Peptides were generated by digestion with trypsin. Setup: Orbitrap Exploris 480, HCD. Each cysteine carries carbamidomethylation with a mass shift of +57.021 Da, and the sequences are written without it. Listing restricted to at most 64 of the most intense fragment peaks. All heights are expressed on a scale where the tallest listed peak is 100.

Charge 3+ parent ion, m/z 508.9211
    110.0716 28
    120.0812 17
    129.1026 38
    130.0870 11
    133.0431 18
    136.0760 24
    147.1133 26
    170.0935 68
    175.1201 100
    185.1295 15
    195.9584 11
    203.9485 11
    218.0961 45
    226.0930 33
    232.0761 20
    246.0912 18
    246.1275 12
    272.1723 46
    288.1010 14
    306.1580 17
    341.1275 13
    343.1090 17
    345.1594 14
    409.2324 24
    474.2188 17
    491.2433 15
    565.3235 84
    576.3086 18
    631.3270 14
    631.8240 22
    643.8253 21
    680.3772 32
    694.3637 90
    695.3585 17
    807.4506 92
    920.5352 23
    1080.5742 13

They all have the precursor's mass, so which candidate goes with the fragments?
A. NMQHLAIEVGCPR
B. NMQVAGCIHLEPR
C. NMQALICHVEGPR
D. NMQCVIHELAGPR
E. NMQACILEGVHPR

E
Matched b and y ion counts: 4 for A, 5 for B, 6 for C, 4 for D and 10 for E.

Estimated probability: 99%
Assignments: 175.1201 is y1 | 272.1723 is y2 | 409.2324 is y3 | 565.3235 is y5 | 694.3637 is y6 | 807.4506 is y7 | 920.5352 is y8 | 1080.5742 is y9 | 576.3086 is y10^2 | 246.0912 is b2 | 631.3270 is y11-H2O^2 | 631.8240 is y11-NH3^2 | 218.0961 is a2 | 232.0761 is int(AC) | 345.1594 is int(ACI) | 110.0716 is imm(H) | 133.0431 is imm(C(cam))